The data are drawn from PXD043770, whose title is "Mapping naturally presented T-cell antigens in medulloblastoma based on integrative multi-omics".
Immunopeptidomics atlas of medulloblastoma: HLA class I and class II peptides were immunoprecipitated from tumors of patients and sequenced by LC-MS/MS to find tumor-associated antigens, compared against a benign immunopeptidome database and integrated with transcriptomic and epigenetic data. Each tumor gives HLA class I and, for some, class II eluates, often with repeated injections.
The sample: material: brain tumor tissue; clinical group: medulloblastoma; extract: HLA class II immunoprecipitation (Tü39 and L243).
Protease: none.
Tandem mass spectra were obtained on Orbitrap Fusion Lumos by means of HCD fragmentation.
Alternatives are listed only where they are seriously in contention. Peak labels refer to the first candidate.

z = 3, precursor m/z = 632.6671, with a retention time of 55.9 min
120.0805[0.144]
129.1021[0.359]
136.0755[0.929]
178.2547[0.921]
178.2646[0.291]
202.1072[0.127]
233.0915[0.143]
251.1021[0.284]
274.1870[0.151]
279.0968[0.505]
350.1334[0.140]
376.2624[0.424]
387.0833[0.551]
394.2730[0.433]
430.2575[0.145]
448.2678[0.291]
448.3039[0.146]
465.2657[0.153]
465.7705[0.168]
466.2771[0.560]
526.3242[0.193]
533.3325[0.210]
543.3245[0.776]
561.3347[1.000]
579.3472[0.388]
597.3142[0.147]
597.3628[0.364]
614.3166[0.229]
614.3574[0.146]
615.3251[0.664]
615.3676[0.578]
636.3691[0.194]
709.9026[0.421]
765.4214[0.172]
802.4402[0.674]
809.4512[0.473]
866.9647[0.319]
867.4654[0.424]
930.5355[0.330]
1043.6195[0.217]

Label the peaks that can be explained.
136.0755 imm(Y), 802.4402 y_7, 279.0968 b_2, 809.4512 y_14^2+, 867.4654 y_15^2+ isotope, 709.9026 y_12^2+, 930.5355 y_8, 866.9647 y_15^2+, 251.1021 a_2, 1043.6195 y_9, 636.3691 y_11^2+, 765.4214 y_13-NH3^2+, 465.7705 y_8^2+, 274.1870 y_2, 120.0805 imm(F), 350.1334 b_3

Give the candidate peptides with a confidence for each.
YDAQFEVIKGQTIEVR (99%)

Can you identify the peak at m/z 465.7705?
m/z 465.7705 is due to y_8^2+, that is, the last 8 residues (KGQTIEVR), charge 2+.

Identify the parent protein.
Platelet endothelial cell adhesion molecule (PECAM1, P16284), residues 415 to 430.